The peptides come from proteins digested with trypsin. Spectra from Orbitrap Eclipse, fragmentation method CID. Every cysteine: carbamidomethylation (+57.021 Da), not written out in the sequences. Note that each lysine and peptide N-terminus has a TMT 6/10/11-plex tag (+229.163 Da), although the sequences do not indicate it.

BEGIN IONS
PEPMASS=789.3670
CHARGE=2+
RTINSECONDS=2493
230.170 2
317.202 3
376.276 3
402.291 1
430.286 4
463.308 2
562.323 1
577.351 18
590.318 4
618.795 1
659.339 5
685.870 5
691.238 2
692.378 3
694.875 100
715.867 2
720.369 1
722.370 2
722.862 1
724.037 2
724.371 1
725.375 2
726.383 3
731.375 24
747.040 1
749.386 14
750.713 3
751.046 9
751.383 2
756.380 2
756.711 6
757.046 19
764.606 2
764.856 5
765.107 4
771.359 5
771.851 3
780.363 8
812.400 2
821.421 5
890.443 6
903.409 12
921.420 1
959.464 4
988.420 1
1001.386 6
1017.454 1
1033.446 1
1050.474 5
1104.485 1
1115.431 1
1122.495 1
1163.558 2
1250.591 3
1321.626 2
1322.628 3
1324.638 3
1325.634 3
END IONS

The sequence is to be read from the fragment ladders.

Neutral precursor mass: 1576.719 Da, from m/z 789.3670 at charge 2+.

Take water plus a proton (19.018) as the start and read the y series from the C-terminus:
y1 376.276: +357.258 = K(+229.16)
y2 463.308: +87.032 = S
y3 577.351: +114.043 = N
y4 692.378: +115.027 = D
y5 821.421: +129.043 = E
y6 988.420: +166.999 = S(+79.97)
Last y ion to MH+: 589.31 = a stretch of undetermined residues

The b series goes from the N-terminus, and its starting value is a proton (1.007):
b1 317.202: +316.195 = S with the terminal +229.16
b2 430.286: +113.084 = L/I
b3 590.318: +160.032 = C(+57.02)
b 1001.386: +411.068 = a stretch of undetermined residues
b 1115.431: +114.045 = N
Remainder from the last b ion to MH+ minus water: 444.29 = a gap that may be K(+229.16) + S (this step gives no order)

The peptide comes out as SICS[Phospho]EDNSK, calculated mass 1576.721 Da. Note that the steps do not separate L from I.

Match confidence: very high
Fragment ions:
376.276 y1
463.308 y2
577.351 y3
692.378 y4
821.421 y5
988.420 y6
317.202 b1
430.286 b2
590.318 b3
1001.386 b6
1115.431 b7
890.443 y6-H3PO4
1050.474 y7-H3PO4
1163.558 y8-H3PO4
659.339 b4-H3PO4
903.409 b6-H3PO4
1017.454 b7-H3PO4
1104.485 b8-H3PO4
402.291 a2
562.323 a3
780.363 precursor-H2O 2+
230.170 tag ion